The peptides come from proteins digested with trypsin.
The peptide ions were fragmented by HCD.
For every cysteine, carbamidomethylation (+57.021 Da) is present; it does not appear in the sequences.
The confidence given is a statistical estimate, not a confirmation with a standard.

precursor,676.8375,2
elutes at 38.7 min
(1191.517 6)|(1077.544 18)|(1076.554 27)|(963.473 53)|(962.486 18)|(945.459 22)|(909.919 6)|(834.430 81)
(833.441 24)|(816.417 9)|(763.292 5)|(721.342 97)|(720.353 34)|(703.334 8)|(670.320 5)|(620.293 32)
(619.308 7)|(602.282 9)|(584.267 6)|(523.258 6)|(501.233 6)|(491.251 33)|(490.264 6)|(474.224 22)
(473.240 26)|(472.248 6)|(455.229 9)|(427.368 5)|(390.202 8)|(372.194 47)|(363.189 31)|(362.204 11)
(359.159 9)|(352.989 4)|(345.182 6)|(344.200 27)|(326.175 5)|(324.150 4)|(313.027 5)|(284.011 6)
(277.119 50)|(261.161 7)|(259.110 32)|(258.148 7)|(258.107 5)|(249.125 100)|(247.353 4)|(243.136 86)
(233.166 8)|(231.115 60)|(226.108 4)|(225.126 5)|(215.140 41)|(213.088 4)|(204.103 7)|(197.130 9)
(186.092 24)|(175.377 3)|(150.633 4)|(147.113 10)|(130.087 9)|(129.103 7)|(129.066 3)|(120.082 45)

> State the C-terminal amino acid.
The residue is lysine (K).

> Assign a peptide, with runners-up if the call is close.
1. EFLELTEQSQ(deam)K [95%]

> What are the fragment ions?
ion	m/z
y1+	147.113
y3+	363.189
y4+	491.251
y5+	620.293
y6+	721.342
y7+	834.430
y8+	963.473
y9+	1076.554
b2+	277.119
b3+	390.202
y1-H2O+	129.103
y1-NH3+	130.087
y2-H2O+	258.148
y3-H2O+	345.182
y4-H2O+	473.240
y4-NH3+	474.224
y5-H2O+	602.282
y6-H2O+	703.334
y7-H2O+	816.417
y8-H2O+	945.459
b2-H2O+	259.110
b3-H2O+	372.194
b4-H2O+	501.233
a2+	249.125
a3+	362.204
LT-H2O internal	197.130
LT internal	215.140
LE-H2O internal	225.126
FL-CO internal	233.166
LE internal	243.136
FL internal	261.161
TEQ internal	359.159
Imm-F	120.082

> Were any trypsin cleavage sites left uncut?
No missed sites.